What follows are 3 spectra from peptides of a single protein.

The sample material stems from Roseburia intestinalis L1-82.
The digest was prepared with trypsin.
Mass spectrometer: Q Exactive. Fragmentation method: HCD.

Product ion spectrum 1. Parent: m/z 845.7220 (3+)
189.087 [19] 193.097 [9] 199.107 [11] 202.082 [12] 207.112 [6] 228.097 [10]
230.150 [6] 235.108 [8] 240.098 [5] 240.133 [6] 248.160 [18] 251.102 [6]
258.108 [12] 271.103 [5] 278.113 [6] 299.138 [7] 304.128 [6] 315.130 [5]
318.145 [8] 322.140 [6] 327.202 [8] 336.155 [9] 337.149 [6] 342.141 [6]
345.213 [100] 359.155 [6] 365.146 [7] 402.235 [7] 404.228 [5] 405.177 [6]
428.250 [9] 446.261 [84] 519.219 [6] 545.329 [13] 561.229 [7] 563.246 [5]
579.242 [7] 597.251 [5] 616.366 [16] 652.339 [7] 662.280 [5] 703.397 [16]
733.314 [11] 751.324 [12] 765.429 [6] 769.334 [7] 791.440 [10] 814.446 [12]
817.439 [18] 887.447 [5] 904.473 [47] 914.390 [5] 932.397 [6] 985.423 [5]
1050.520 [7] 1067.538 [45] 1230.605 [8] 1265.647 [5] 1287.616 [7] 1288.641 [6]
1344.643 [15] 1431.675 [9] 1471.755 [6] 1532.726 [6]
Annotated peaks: 248.16 (y(2)), 345.21 (y(3)), 446.26 (y(4)), 545.33 (y(5)), 616.37 (y(6)), 703.40 (y(7)), 817.44 (y(8)), 904.47 (y(9)), 1067.54 (y(10)), 1230.61 (y(11)), 1287.62 (y(12)), 1344.64 (y(13)), 1431.68 (y(14)), 1532.73 (y(15)), 189.09 (b(2)), 597.25 (b(6)), 769.33 (b(8)), 932.40 (b(9)), 230.15 (y(2)-H2O), 327.20 (y(3)-H2O), 428.25 (y(4)-H2O), 887.45 (y(9)-NH3), 258.11 (b(3)-H2O), 359.16 (b(4)-H2O), 579.24 (b(6)-H2O), 751.32 (b(8)-H2O), 914.39 (b(9)-H2O), 985.42 (b(10)-H2O), 199.11 (int(TP)), 202.08 (int(SN)), 207.11 (int(AY-CO)), 235.11 (int(AY)), 251.10 (int(YS)), 278.11 (int(GGY)), 304.13 (int(TGY-H2O)), 318.15 (int(YTA-H2O)), 322.14 (int(TGY)), 336.16 (int(YTA)), 365.15 (int(YSN))
Leading candidate: TSSTGYTAYATSGGYYSNSAVTPTK 99%

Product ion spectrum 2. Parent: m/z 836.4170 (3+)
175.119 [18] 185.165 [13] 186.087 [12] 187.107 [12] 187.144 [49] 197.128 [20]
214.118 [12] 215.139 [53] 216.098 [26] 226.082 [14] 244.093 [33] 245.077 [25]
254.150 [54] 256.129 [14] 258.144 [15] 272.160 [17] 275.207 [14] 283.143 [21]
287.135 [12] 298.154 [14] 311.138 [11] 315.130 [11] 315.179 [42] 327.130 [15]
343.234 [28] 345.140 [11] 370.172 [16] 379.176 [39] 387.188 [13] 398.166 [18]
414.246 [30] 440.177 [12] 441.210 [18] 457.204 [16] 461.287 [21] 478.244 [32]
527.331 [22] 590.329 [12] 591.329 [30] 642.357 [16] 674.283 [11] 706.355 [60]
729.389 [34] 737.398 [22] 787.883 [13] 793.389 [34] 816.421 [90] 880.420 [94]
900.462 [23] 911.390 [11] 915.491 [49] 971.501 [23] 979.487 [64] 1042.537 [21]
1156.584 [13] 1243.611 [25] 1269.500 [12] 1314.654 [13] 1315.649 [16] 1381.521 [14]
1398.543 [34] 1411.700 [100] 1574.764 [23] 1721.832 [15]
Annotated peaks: 275.21 (y(2)), 461.29 (y(3)), 590.33 (y(4)), 737.40 (y(5)), 900.46 (y(6)), 971.50 (y(7)), 1042.54 (y(8)), 1156.58 (y(9)), 1243.61 (y(10)), 1314.65 (y(11)), 1411.70 (y(12)), 706.36 (y(12)^2), 1574.76 (y(13)), 787.88 (y(13)^2), 1721.83 (y(14)), 215.14 (b(2)), 272.16 (b(3)), 197.13 (b(2)-H2O), 254.15 (b(3)-H2O), 187.14 (a(2)), 256.13 (int(PAS)), 258.14 (int(TGV)), 287.14 (int(NTA)), 327.13 (int(ENT-H2O)), 345.14 (int(ENT)), 370.17 (int(PASN)), 387.19 (int(TGVE)), 441.21 (int(PASNA)), 1315.65 (y(11) M+1)
Leading candidate: ITGVENTAFYPASNAAYFEWKK 99%

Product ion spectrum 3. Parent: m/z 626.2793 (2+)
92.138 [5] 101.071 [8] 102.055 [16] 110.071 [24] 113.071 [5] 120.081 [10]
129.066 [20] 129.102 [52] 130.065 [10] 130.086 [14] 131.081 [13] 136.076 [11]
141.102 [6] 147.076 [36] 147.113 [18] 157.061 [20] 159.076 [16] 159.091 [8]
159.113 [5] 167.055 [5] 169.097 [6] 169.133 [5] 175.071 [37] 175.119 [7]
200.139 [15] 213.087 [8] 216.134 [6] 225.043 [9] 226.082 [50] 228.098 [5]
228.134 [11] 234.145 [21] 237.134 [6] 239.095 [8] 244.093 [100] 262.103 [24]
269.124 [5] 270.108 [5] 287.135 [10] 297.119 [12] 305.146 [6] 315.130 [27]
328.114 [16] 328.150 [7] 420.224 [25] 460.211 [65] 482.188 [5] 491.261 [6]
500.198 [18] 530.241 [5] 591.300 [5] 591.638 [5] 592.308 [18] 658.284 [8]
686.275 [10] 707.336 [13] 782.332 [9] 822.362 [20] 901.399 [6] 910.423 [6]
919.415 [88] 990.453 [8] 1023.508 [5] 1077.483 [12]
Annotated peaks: 147.11 (y(1)), 234.15 (y(2)), 420.22 (y(3)), 491.26 (y(4)), 592.31 (y(5)), 707.34 (y(6)), 822.36 (y(7)), 919.42 (y(8)), 460.21 (y(8)^2), 990.45 (y(9)), 1077.48 (y(10)), 175.07 (b(2)), 262.10 (b(3)), 129.10 (y(1)-H2O), 130.09 (y(1)-NH3), 216.13 (y(2)-H2O), 901.40 (y(8)-H2O), 530.24 (y(10)-H2O^2), 157.06 (b(2)-H2O), 244.09 (b(3)-H2O), 315.13 (b(4)-H2O), 147.08 (a(2)), 131.08 (int(SA-CO)), 141.10 (int(AP-CO)), 159.08 (int(SA)), 169.10 (int(AP)), 213.09 (int(PD)), 328.11 (int(PDD)), 500.20 (int(PDDTA)), 686.28 (int(PDDTAW)), 159.09 (immonium W)
Leading candidate: SSSAPDDTAWSK 99%

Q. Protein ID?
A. Fibronectin type III domain protein (RIL182_01851, C7G7M3).

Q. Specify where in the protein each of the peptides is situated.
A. SSSAPDDTAWSK (109-120), TSSTGYTAYATSGGYYSNSAVTPTK (203-227), ITGVENTAFYPASNAAYFEWKK (228-249).

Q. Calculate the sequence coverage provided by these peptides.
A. The covered part amounts to 59 of 421 residues (14%).